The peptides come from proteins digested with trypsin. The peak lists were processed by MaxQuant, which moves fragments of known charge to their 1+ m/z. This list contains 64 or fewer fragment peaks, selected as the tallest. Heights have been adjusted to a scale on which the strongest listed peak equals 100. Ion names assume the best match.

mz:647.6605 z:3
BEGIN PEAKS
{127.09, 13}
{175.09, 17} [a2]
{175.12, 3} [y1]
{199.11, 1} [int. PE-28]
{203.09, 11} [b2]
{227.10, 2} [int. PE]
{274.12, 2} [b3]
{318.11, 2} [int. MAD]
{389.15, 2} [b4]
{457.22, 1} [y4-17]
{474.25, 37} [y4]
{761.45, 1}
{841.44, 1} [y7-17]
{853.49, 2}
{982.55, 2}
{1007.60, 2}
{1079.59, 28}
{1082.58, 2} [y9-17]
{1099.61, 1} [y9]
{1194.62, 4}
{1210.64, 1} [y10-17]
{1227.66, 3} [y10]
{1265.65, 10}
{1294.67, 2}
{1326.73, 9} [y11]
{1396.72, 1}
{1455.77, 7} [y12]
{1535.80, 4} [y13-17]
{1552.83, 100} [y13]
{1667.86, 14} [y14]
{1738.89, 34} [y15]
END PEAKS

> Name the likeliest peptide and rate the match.
AMADPEVQQILRDPAMR (near certain)

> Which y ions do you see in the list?
y1, y4, y9, y10, y11, y12, y13, y14 and y15.